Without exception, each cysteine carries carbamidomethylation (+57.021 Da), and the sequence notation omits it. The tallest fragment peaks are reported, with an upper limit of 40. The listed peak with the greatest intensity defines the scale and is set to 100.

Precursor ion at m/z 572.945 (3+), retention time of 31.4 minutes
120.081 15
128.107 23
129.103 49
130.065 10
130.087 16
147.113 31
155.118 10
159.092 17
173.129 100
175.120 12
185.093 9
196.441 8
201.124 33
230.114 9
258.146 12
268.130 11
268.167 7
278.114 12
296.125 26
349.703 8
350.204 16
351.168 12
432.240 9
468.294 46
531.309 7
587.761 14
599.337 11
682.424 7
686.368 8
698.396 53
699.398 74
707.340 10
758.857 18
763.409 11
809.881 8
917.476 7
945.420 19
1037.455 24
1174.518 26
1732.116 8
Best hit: VTTQLHGSADSASWEK (90%)
Molecular formula: C73H113N21O27; Bonds covered: 5 of 15; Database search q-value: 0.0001; Species: Sparus aurata; Observed mass: 1715.813 Da; Order not shown by the fragments: V1-T2, T3-L5, G7-D10, S11-E15
Peak labels:
- 129.103: y1-H2O
- 130.087: y1-NH3
- 147.113: y1
- 159.092: Imm-W
- 173.129: a2
- 201.124: b2
- 258.146: y2-H2O
- 587.761: y11 2+
- 707.340: y6
- 758.857: y14 2+
- 1037.455: y10
- 1174.518: y11

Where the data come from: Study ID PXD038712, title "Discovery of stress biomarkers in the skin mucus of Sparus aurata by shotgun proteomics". Source species: Sparus aurata. Recorded for this sample: material: skin mucus; treatment: hypoxia. Protein digestion was performed with trypsin. The instrument in this experiment was Q Exactive.